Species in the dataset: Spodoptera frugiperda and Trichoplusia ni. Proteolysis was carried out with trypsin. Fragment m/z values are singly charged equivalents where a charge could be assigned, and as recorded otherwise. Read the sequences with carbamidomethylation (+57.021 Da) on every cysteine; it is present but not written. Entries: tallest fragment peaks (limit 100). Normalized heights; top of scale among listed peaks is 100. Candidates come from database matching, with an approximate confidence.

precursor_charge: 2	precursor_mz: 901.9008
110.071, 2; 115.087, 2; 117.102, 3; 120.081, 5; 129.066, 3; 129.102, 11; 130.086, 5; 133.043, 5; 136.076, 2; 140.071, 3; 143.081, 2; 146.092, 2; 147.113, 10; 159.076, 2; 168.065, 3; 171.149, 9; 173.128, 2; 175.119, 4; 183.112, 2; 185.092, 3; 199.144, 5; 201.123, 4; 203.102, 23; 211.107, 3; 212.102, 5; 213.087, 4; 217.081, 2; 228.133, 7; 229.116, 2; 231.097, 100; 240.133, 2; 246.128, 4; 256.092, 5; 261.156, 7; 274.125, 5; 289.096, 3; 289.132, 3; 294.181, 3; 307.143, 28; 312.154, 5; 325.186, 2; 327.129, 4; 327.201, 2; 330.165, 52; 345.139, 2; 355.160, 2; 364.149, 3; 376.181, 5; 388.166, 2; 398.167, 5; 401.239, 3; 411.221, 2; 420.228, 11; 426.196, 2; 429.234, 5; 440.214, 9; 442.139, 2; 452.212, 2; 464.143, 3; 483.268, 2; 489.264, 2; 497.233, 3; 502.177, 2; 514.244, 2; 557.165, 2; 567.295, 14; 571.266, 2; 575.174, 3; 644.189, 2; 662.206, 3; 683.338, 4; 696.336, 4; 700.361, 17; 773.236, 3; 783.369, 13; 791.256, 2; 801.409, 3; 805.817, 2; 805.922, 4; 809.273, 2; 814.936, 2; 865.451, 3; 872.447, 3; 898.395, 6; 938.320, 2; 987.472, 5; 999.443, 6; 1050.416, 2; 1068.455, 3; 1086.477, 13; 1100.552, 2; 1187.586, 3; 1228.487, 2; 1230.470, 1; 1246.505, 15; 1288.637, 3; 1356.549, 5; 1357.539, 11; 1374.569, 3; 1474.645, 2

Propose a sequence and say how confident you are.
{"TEVVQCSTDSEFLCK": "99%"}

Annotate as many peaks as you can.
{"y1": 147.113, "y2": 307.143, "y3": 420.228, "y4": 567.295, "y5": 696.336, "y6": 783.369, "y7": 898.395, "y8": 999.443, "y9": 1086.477, "y10": 1246.505, "y11": 1374.569, "b2": 231.097, "b3": 330.165, "b4": 429.234, "y1-H2O": 129.102, "y1-NH3": 130.086, "y2-H2O": 289.132, "y10-H2O": 1228.487, "y11-H2O": 1356.549, "y11-NH3": 1357.539, "b2-H2O": 213.087, "b3-H2O": 312.154, "b4-H2O": 411.221, "a2": 203.102, "a4": 401.239, "internal VV-CO": 171.149, "internal VV": 199.144, "internal EV-CO": 201.123, "internal EV-H2O": 211.107, "internal TD": 217.081, "internal VQ": 228.133, "internal EV": 229.116, "internal QC": 289.096, "internal VVQ": 327.201, "internal SEF": 364.149, "internal VQC": 388.166, "internal CSTD": 464.143, "imm. F": 120.081, "imm. C(cam)": 133.043}